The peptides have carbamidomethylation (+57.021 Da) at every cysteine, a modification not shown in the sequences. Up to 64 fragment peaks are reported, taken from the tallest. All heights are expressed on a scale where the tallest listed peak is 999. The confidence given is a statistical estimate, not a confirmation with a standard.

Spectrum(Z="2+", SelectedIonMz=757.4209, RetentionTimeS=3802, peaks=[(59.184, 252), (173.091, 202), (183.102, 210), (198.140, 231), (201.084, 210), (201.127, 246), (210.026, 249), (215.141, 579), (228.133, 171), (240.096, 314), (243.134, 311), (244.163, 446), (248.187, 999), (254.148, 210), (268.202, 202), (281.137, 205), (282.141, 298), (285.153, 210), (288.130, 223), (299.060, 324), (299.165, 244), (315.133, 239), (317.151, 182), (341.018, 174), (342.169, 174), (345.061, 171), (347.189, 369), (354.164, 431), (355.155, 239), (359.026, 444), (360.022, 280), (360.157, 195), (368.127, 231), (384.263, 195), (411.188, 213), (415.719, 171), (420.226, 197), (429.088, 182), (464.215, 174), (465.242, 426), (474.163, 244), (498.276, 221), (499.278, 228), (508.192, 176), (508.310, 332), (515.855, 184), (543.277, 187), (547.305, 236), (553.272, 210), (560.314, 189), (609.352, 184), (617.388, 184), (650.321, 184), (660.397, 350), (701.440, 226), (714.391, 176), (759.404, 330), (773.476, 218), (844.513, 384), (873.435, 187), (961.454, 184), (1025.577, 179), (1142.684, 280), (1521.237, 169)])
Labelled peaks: y3 = 347.189; y5 = 547.305; y6 = 660.397; y7 = 773.476; y8 = 844.513; y11 = 1142.684; b2 = 243.134; y2-NH3 = 201.127; b3-H2O = 354.164; b5-H2O = 553.272; a2 = 215.141
Peptide call: ELEAQVALLTVEAK, probability 99%
PTMs: none
Molecular formula: C67H116N16O23
Matched intensity: 22%
Bond coverage: 7 of 13
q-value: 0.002
Protein match: Uncharacterized protein (CHLRE_06g259100v5, A0A2K3DMK6)
Species: Chlamydomonas reinhardtii
Precursor neutral mass: 1512.827 Da
Residues whose order the peaks leave open: E1-L2, A4-V6, T10-V11, E12-K14

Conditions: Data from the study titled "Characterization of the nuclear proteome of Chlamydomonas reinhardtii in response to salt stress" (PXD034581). Origin (species): Chlamydomonas reinhardtii. The study examines how the green alga Chlamydomonas reinhardtii adapts to moderate salt stress, which raises neutral lipid content without slowing growth. Exponential-phase cultures were given 0.1 M NaCl or plain TAP medium for 24 hours, and the nuclear proteome was compared in three biological replicates per condition. The sample: strain: CC-503 cw92 mt+; material: cells; extract: nuclear proteins; medium: TAP medium; time: 24 h. Protein cleavage by trypsin. Source instrument: maXis.